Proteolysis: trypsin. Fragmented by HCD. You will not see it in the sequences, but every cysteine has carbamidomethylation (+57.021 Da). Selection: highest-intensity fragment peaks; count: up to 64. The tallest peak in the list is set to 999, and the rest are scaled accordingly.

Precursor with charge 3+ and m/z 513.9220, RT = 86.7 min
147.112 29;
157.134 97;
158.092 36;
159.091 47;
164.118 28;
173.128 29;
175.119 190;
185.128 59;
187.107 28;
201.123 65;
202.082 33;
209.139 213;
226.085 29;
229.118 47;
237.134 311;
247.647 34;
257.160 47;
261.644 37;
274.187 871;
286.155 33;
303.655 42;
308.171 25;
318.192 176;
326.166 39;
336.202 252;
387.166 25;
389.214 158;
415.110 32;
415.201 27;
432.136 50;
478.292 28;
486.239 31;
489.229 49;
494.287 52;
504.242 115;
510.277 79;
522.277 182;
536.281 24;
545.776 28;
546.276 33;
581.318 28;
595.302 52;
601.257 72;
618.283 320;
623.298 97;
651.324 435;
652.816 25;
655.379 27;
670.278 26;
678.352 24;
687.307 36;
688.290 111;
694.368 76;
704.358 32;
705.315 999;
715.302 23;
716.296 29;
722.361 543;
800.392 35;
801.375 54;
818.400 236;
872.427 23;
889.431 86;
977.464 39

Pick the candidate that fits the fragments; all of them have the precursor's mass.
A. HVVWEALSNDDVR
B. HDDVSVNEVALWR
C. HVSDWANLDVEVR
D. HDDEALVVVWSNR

Result: A, HVVWEALSNDDVR. Matched b and y fragment ions: 15 for A, 1 for B, 3 for C and 1 for D.

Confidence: 99%
Interpreted peaks: 157.134 = AL-CO internal, 158.092 = y1-NH3, 159.091 = Imm-W, 173.128 = LS-CO internal, 175.119 = y1, 185.128 = AL internal, 201.123 = LS internal, 202.082 = SN internal, 209.139 = a2, 237.134 = b2, 257.160 = y2-NH3, 261.644 = b4 2+, 274.187 = y2, 286.155 = VW internal, 318.192 = b3-H2O, 326.166 = b5 2+, 336.202 = b3, 387.166 = WEA internal, 389.214 = y3, 432.136 = SNDD internal, 494.287 = a4, 504.242 = y4, 522.277 = b4, 601.257 = y5-NH3, 618.283 = y5, 651.324 = b5, 687.307 = y6-H2O, 688.290 = y6-NH3, 694.368 = a6, 705.315 = y6, 722.361 = b6, 800.392 = y7-H2O, 801.375 = y7-NH3, 818.400 = y7, 889.431 = y8